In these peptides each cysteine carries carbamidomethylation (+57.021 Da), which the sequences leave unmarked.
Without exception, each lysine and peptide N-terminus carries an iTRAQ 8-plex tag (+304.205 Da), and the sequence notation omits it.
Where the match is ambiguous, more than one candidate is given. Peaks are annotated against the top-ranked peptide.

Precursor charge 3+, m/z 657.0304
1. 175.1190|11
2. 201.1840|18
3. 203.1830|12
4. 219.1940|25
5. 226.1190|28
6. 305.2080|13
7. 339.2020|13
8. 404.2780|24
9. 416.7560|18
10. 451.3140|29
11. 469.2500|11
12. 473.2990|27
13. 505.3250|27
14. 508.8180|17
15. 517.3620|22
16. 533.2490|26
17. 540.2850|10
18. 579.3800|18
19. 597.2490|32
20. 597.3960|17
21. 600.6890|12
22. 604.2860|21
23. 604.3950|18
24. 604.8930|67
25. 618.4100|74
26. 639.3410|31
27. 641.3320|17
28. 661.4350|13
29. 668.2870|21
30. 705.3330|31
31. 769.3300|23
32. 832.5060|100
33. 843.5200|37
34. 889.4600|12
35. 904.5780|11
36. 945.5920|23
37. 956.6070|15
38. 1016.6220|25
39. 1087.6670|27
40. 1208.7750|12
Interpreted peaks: [(175.1190, "y1"), (597.2490, "y5"), (668.2870, "y6"), (769.3300, "y7"), (404.2780, "b1"), (517.3620, "b2"), (604.3950, "b3"), (832.5060, "b5"), (945.5920, "b6"), (1016.6220, "b7"), (1087.6670, "b8"), (533.2490, "y5-CH4SO"), (604.2860, "y6-CH4SO"), (705.3330, "y7-CH4SO"), (889.4600, "y9-CH4SO")]
Matches:
* VLSLDIAALTAGAM[Oxidation]M[Oxidation]R (confidence 99%)
Modified residues: oxidation on M14 and oxidation on M15; Monoisotopic mass: 1968.0691 Da; Share of listed intensity explained: 42%; Protein: Uncharacterized protein (PHATRDRAFT_26173, B7FUC8); Position in protein: 89-104; Species: Phaeodactylum tricornutum; Measured neutral mass: 1968.069 Da; Order not fixed by the main ion series: L4-D5, G12-M15

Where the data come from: This sample is of Phaeodactylum tricornutum origin. Experimental condition: material: cells. Proteins were subjected to digestion with trypsin. These spectra were measured on LTQ Orbitrap Velos.